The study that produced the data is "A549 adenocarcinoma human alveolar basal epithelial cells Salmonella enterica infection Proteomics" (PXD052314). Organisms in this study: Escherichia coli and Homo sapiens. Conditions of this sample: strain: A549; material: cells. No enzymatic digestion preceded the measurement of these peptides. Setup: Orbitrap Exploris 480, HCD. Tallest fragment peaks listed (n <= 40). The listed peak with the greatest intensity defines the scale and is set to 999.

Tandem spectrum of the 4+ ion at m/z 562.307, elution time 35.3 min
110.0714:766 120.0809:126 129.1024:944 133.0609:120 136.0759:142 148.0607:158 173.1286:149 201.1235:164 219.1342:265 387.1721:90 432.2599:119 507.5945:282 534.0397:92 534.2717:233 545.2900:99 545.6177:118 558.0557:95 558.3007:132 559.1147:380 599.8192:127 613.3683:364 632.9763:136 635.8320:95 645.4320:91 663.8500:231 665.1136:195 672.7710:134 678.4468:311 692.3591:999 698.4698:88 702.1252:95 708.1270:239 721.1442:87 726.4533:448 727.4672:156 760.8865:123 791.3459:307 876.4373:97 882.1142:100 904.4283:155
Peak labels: 599.82 is y13²⁺, 663.85 is y15²⁺ +GA, 692.36 is y16²⁺ +G, 760.89 is y17²⁺ +H, 507.59 is y17³⁺, 545.29 is y18³⁺ +I, 613.37 is b5, 726.45 is b6 +I, 432.26 is b7²⁺ +H, 558.06 is precursor-NH3⁴⁺, 110.07 is H immonium
Possible identities:
* RLLTEIHGGAGGPSGRAEAGRAL (60%)
* none of these (40%)
Measured neutral mass: 2245.199 Da